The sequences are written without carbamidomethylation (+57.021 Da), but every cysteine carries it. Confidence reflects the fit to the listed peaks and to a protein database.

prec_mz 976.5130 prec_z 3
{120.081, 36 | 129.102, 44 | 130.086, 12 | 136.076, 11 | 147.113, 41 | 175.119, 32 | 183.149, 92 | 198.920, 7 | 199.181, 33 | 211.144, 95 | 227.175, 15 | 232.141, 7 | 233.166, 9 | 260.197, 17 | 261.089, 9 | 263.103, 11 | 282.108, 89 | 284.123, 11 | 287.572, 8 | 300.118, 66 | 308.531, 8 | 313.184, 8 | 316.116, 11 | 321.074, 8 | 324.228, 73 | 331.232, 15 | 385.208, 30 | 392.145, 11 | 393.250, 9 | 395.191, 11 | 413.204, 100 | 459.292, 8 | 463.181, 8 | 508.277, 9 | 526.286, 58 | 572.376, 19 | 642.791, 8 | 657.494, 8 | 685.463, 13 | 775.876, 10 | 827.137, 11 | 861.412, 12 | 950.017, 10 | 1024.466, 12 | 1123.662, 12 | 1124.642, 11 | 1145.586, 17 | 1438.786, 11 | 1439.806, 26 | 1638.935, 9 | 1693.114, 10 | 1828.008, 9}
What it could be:
1. DSPIIIFDEATSSLDSITEHAILQALK (prob. 90%)
Mods: none
Chemical formula: C130H211N31O45
Theoretical neutral mass: 2926.5175 Da
Explained intensity: 78%
Measured neutral mass: 2926.517 Da
Ion assignments: Imm-F = 120.081 | y1-H2O = 129.102 | y1-NH3 = 130.086 | y1 = 147.113 | PI-CO internal = 183.149 | II-CO internal = 199.181 | PI internal = 211.144 | II internal = 227.175 | y2 = 260.197 | FD internal = 263.103 | b3-H2O = 282.108 | b3 = 300.118 | LQA internal = 313.184 | DEA internal = 316.116 | PII internal = 324.228 | y3 = 331.232 | a4 = 385.208 | FDE internal = 392.145 | b4-H2O = 395.191 | b4 = 413.204 | y4 = 459.292 | FDEA internal = 463.181 | b5-H2O = 508.277 | b5 = 526.286 | y5 = 572.376 | y6 = 685.463 | y10 = 1123.662 | y13 = 1438.786

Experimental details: Species in the dataset: Spodoptera frugiperda and Trichoplusia ni. Recorded for this sample: strain: Sf21; material: cells; extract: tryptic peptides, high pH reversed-phase prefractionated; method: MaxQuant Andromeda peak list, HCD FTMS. Digestion protease: trypsin. Multiply charged fragments may be listed at their singly charged m/z, since the data were charge-deconvoluted.